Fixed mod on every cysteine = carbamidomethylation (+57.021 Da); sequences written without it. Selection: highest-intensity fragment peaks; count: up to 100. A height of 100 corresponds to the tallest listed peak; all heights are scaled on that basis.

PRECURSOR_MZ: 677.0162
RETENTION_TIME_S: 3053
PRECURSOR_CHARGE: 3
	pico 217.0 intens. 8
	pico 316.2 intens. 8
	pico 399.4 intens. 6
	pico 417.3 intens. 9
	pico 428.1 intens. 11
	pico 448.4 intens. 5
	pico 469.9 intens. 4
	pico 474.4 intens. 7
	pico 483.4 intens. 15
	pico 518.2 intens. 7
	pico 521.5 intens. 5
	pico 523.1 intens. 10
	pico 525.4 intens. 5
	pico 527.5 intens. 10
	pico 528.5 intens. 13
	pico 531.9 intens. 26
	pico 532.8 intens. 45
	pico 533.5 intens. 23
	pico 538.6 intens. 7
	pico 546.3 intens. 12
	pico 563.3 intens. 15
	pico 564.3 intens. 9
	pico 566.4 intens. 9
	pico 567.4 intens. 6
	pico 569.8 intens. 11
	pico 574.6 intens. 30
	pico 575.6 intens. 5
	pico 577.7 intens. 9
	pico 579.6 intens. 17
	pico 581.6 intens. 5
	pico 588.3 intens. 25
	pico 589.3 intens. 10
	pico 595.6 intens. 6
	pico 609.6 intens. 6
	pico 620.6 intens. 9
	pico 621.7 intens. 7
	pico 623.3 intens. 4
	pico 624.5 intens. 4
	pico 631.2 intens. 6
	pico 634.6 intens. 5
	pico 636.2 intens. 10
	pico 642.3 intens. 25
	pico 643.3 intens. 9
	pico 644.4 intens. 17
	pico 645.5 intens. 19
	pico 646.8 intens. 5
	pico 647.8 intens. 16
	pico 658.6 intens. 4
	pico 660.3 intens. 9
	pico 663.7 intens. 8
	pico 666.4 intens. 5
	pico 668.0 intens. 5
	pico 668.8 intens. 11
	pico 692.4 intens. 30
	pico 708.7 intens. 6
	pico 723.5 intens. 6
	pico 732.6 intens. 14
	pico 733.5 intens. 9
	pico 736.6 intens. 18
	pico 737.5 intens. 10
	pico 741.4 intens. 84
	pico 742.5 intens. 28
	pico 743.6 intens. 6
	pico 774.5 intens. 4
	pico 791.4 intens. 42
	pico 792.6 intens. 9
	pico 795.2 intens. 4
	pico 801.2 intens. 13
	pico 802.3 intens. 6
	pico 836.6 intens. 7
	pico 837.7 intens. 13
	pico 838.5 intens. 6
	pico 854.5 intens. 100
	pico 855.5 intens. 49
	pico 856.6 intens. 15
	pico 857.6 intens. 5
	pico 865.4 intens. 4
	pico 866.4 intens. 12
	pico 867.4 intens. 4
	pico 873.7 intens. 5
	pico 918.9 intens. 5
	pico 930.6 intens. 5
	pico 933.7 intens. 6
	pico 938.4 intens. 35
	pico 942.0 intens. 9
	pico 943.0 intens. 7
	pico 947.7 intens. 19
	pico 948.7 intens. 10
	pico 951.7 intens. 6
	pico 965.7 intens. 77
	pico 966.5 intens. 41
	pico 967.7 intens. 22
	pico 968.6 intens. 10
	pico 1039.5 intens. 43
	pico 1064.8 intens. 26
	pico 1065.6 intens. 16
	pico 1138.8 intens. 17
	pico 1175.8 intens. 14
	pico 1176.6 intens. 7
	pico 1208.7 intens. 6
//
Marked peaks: 527.5 -> y4+, 642.3 -> y5+, 741.4 -> y6+, 854.5 -> y7+, 428.1 -> y7++, 1064.8 -> y9+, 532.8 -> y9++, 647.8 -> y11++, 732.6 -> y13++, 801.2 -> y14++, 577.7 -> y15+++, 566.4 -> b5+, 623.3 -> b6+, 736.6 -> b7+, 837.7 -> b8+, 483.4 -> b9++, 531.9 -> b10++, 1175.8 -> b11+, 873.7 -> b16++, 836.6 -> y7-H2O+, 523.1 -> b10-H2O++, 579.6 -> b11-H2O++, 636.2 -> b12-H2O++, 965.7 -> y17++ or b9+, 643.3 -> y5+ isotope, 737.5 -> b7+ isotope, 742.5 -> y6+ isotope, 838.5 -> b8+ isotope, 855.5 -> y7+ isotope, 1065.6 -> y9+ isotope, 1176.6 -> b11+ isotope
Best match: VAEEHGITQPILVDNEHK (99%)
Theoretical neutral mass: 2028.0276 Da; Intensity explained: 48%; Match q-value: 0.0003; Protein match: Thiol-disulfide isomerase/thioredoxin (HNR31_000930, A0A7V9Z501); Precursor neutral mass: 2028.027 Da; Stretches of unproven order: V1-E3, N15-E16, H17-K18

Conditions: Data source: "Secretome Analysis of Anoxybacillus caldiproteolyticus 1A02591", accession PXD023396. Sample source (organism): Thermaerobacillus caldiproteolyticus. Experimental condition: strain: 1A02591; material: culture supernatant (secretome); medium: casein medium (0.3% casein, 0.2% yeast extract, artificial seawater, pH 7.5); time: 12 h growth at 55°C; extract: TCA/acetone precipitated proteins, trypsin digest; genome: JAEILW000000000. Proteins were proteolysed with trypsin. Spectra were recorded on LTQ Orbitrap Elite using CID fragmentation. Fragment masses are of low resolution, good to about 0.5 m/z.